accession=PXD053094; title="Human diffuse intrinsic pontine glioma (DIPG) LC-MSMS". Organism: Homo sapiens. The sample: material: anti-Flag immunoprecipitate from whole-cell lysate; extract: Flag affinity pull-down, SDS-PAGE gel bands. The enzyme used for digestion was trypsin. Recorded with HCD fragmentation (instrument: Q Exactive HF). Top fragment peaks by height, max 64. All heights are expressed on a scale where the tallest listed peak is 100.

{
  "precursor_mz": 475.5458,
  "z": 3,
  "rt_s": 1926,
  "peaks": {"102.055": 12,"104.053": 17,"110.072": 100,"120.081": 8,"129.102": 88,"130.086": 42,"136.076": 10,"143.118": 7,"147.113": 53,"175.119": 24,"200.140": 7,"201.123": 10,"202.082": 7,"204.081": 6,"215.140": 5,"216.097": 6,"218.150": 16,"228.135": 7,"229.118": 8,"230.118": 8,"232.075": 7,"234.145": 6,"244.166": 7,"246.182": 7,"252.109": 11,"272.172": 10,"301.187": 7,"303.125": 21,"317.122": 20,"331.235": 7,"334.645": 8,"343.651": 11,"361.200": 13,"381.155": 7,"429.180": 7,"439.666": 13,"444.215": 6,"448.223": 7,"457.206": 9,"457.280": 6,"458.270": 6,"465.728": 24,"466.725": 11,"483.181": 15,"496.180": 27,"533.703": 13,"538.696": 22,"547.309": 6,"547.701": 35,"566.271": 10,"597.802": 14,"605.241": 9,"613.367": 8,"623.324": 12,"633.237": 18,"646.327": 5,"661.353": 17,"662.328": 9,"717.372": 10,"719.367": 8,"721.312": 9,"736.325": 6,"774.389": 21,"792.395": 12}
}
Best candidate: HNEDHMNSELAK (confidence 99%)
PTMs: none
Precursor error: +0.4 ppm
Bonds covered: 10 of 11
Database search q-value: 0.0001
Taxon: Homo sapiens
Measured neutral mass: 1423.616 Da
Stretches of unproven order: H1-N2
Identified fragments:
y1: 147.113
y2: 218.150
y3: 331.235
y5: 547.309
y6: 661.353
y7: 792.395
b2: 252.109
b3: 381.155
b4: 496.180
b5: 633.237
b5^2: 317.122
b7^2: 439.666
b8^2: 483.181
b9^2: 547.701
y1-18: 129.102
y1-17: 130.086
y2-18: 200.140
y2-17: 201.123
y7-18: 774.389
b9-18^2: 538.696
a5: 605.241
internal-NS: 202.082
Imm-E: 102.055
Imm-M: 104.053
Imm-H: 110.072